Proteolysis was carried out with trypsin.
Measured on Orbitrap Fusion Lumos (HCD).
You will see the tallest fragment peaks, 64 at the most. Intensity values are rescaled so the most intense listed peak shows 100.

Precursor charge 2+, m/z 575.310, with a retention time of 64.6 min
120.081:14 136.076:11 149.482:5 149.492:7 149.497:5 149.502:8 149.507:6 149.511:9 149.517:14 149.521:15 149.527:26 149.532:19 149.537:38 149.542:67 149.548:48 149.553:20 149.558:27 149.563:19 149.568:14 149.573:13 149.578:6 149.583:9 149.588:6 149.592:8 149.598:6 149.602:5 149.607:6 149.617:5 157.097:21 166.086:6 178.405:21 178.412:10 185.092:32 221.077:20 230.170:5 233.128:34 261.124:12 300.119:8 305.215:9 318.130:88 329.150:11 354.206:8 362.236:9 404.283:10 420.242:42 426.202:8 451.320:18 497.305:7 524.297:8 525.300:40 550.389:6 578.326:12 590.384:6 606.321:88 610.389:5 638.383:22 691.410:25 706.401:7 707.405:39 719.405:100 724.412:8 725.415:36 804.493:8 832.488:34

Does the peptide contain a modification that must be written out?
Modified: yes (a TMTpro tag on the N-terminus).

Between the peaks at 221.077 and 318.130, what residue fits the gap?
gap=97.053; residue=proline (P); residue mass=97.053

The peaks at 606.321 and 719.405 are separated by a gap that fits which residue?
Spacing 113.084 -> leucine or isoleucine (L/I), residue mass 113.084.

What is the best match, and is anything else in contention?
(+304.21)-DWILPSD
Reliability: good

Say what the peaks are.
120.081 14 ?
136.076 11 ?
149.482 5 ?
149.492 7 ?
149.497 5 ?
149.502 8 ?
149.507 6 ?
149.511 9 ?
149.517 14 ?
149.521 15 ?
149.527 26 ?
149.532 19 ?
149.537 38 ?
149.542 67 ?
149.548 48 ?
149.553 20 ?
149.558 27 ?
149.563 19 ?
149.568 14 ?
149.573 13 ?
149.578 6 ?
149.583 9 ?
149.588 6 ?
149.592 8 ?
149.598 6 ?
149.602 5 ?
149.607 6 ?
149.617 5 ?
157.097 21 ?
166.086 6 ?
178.405 21 ?
178.412 10 ?
185.092 32 ?
221.077 20 y(2)
230.170 5 ?
233.128 34 ?
261.124 12 ?
300.119 8 y(3)-H2O
305.215 9 whole tag
318.130 88 y(3)
329.150 11 ?
354.206 8 ?
362.236 9 ?
404.283 10 ?
420.242 42 b(1)
426.202 8 ?
451.320 18 ?
497.305 7 ?
524.297 8 ?
525.300 40 ?
550.389 6 ?
578.326 12 a(2)
590.384 6 ?
606.321 88 b(2)
610.389 5 ?
638.383 22 ?
691.410 25 a(3)
706.401 7 ?
707.405 39 ?
719.405 100 b(3)
724.412 8 ?
725.415 36 ?
804.493 8 a(4)
832.488 34 b(4)

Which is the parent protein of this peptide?
Calumenin (CALU, O43852), residues 256 to 262.

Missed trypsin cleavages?
Zero.